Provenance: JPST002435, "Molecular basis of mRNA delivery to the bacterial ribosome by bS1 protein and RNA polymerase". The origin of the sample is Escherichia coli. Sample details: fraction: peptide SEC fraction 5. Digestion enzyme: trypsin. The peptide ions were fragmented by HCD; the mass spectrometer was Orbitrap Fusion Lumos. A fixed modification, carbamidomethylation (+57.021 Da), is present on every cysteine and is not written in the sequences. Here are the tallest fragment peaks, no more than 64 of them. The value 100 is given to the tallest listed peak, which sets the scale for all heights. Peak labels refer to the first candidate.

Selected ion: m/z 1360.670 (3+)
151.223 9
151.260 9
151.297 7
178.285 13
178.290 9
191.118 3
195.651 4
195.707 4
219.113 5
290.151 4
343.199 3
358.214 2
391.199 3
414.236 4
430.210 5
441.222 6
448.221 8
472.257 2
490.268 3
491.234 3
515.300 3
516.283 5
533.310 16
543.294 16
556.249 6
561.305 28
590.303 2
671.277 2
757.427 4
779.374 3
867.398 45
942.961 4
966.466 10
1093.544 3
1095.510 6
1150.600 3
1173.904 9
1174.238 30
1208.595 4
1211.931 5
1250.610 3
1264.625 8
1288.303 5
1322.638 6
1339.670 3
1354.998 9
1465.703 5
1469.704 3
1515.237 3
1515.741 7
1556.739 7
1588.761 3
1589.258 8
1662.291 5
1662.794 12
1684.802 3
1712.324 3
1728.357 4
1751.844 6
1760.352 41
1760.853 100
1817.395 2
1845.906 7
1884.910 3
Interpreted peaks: 191.118 is a2, 219.113 is b2, 290.151 is b3, 343.199 is int ATGL, 391.199 is b4, 430.210 is b5-H2O, 441.222 is y3, 448.221 is b5, 491.234 is int PVFM[+15.9949], 533.310 is a6, 543.294 is b6-H2O, 556.249 is y4, 561.305 is b6, 590.303 is int PVFM[+15.9949]V, 671.277 is y5, 757.427 is b8, 867.398 is y7, 942.961 is y16++, 966.466 is y8, 1093.544 is y19++, 1095.510 is y9, 1150.600 is b11, 1208.595 is y10, 1250.610 is y21++, 1322.638 is y11, 1354.998 is precursor-NH3+++, 1465.703 is y25++, 1469.704 is y12, 1515.237 is y26++, 1515.741 is y26++ 13C, 1556.739 is y13, 1588.761 is y27++, 1589.258 is y27++ 13C, 1662.291 is y28++, 1662.794 is y28++ 13C, 1684.802 is y14, 1728.357 is y30-CH4SO++, 1751.844 is y30-NH3++, 1760.352 is y30++, 1760.853 is y30++ 13C, 1884.910 is y16
Call: AFATGLPVFM[+15.9949]VNTNTWQTSLSLQSFNLEVPVDDHER
Certainty: 0.99
Chemical formula: C182H275N47O58S
Calculated mass: 4078.9735 Da
Backbone bonds with an ion: 23 of 35
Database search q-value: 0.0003
Precursor neutral mass: 4078.988 Da
Order not fixed by the main ion series: A1-F2, P7-V8, N12-T15, W16-Q17, T18-L20, S21-L22, P30-V31, H34-R36